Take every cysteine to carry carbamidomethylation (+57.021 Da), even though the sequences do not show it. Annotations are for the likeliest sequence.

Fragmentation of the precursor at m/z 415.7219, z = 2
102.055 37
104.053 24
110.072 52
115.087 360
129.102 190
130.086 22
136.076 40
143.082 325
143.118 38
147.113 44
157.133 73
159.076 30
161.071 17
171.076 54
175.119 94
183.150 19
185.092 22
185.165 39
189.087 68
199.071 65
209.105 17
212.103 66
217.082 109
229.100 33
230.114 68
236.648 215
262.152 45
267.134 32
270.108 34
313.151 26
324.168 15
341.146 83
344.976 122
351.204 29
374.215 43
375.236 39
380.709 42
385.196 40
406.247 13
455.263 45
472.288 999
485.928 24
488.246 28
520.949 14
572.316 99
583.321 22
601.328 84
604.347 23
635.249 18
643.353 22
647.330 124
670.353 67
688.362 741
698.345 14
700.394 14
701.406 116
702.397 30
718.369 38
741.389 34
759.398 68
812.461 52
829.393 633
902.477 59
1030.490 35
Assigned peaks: 102.055 [Imm-E] | 115.087 [a2] | 143.082 [b2] | 159.076 [internal-AS] | 175.119 [y1] | 189.087 [internal-SE-CO] | 199.071 [internal-SE-H2O] | 212.103 [b3-H2O] | 217.082 [internal-SE] | 230.114 [b3] | 236.648 [y4++] | 262.152 [y2] | 341.146 [b4-H2O] | 375.236 [y3] | 455.263 [y4-NH3] | 472.288 [y4] | 583.321 [y5-H2O] | 601.328 [y5] | 670.353 [y6-H2O] | 688.362 [y6] | 741.389 [y7-H2O] | 759.398 [y7]
Interpretation: AASEPLSR
How sure: confident
PTMs: none
Elemental formula: C34H59N11O13
Share of listed intensity explained: 60%
Bonds covered: 7 of 7
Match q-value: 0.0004
Taxon: Homo sapiens
Order not fixed by the main ion series: none

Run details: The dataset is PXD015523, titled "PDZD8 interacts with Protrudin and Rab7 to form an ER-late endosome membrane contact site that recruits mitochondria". The sample was obtained from Homo sapiens. Conditions of this sample: strain: HCT116; material: cells; treatment: DSP crosslinking; extract: immunoprecipitation, on-bead tryptic digest. Cleaved with trypsin. Instrument used: Q Exactive Plus. Fragment peaks have been charge-reduced to 1+ wherever their charge could be determined.